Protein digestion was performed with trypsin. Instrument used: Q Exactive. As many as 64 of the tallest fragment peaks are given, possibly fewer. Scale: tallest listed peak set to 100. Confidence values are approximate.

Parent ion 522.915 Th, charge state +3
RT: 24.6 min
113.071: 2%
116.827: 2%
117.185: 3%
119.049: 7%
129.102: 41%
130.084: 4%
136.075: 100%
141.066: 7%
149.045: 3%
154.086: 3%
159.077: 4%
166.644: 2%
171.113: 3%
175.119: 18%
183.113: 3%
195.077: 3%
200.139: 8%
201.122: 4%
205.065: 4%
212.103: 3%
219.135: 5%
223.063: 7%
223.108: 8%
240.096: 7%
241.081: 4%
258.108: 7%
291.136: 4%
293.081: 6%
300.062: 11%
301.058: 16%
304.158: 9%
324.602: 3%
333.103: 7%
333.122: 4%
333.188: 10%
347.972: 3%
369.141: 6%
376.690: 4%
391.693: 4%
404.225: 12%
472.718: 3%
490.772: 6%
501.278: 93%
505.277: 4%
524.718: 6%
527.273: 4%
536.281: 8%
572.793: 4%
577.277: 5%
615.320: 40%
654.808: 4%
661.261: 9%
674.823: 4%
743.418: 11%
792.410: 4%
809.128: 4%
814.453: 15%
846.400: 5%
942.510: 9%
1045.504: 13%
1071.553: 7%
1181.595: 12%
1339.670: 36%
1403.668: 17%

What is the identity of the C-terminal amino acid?
Arginine, symbol R.

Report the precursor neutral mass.
1565.723 Da, from (m/z − 1.00728) × 3.

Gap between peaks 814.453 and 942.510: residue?
Gap 128.057: glutamine (Q), residue mass 128.059.

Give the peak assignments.
136.075: immonium Y
501.278: y(5)
615.320: y(6)
1339.670: y(13)-CH4SO
175.119: y(1)
1403.668: y(13)
814.453: y(8)
1181.595: y(11)-H2O
404.225: y(4)
743.418: y(7)
333.188: y(3)
942.510: y(9)
536.281: y(10)(2+)
200.139: AK internal
141.066: AS-H2O internal
258.108: QE internal
1071.553: y(10)
240.096: QE-H2O internal
527.273: y(10)-H2O(2+)
333.122: GM[Oxidation]Q internal
159.077: AS internal
205.065: GM[Oxidation] internal
212.103: NP internal

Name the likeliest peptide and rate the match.
YGM[Oxidation]QEQAKNPASAR 99%

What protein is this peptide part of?
Uncharacterized protein (PHYPA_008536, A0A2K1KEG0, Physcomitrium patens), residues 160 to 173.